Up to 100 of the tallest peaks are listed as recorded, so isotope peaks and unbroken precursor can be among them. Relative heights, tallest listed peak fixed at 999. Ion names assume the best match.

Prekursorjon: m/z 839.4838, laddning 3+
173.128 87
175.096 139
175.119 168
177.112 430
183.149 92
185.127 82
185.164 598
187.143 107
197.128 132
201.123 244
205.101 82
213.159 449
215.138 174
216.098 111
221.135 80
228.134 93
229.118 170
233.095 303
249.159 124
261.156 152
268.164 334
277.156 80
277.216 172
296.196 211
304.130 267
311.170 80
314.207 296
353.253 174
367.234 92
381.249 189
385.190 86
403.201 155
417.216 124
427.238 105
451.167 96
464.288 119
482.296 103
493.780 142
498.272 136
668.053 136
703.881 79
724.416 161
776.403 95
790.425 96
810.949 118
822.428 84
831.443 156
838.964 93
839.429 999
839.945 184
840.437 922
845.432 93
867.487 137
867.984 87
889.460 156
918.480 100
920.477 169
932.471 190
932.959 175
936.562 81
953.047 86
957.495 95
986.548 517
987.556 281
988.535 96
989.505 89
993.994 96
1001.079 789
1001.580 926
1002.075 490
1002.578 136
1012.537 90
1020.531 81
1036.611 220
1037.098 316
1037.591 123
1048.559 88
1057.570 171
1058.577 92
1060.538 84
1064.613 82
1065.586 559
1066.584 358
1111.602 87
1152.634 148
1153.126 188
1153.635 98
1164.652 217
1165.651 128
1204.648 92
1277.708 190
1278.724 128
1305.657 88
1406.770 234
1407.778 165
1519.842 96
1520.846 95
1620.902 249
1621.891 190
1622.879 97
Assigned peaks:
1001.580 → y18++ iso1
1001.079 → y18++
185.164 → a2
1065.586 → y9
1002.075 → y18++ iso2
213.159 → b2
1066.584 → y9 iso1
268.164 → int. PGL
314.207 → b3
304.130 → int. TMA
1620.902 → y14
1406.770 → y12
1036.611 → y19++
1164.652 → y10
296.196 → b3-H2O
1277.708 → y11
381.249 → int. PGLI
1153.126 → y21++ iso1
1407.778 → y12 iso1
261.156 → y2
1152.634 → y21++
867.487 → y15++
498.272 → b5-H2O
1002.578 → y18++ iso3
1165.651 → y10 iso1
417.216 → int. LTMA
810.949 → y14++
427.238 → b4-H2O
482.296 → int. PGLIT
1153.635 → y21++ iso2
1519.842 → y13
1520.846 → y13 iso1
1048.559 → y9-NH3
867.984 → y15++ iso1
703.881 → y12++
Possible peptides:
- VLTMAPGLITLEIVPFRVAAYNK [99%]
Calculated monoisotopic mass: 2515.4236 Da
Share of listed intensity explained: 45%
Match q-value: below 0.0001
Source protein: Bifunctional 3'-phosphoadenosine 5'-phosphosulfate synthase 1 (PAPSS1, O43252)
Position in protein: 545-567
Precursor neutral mass: 2515.430 Da
Order not shown by the fragments: V1-L2, P6-L8, P15-Y21, N22-K23

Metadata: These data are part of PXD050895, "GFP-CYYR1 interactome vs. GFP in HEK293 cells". Species: Homo sapiens. Sample details: strain: HEK293; material: cell lysate; extract: GFP-Trap affinity pull-down. Digestion was done with trypsin. The instrument in this experiment was Q Exactive HF-X; ions were fragmented by HCD.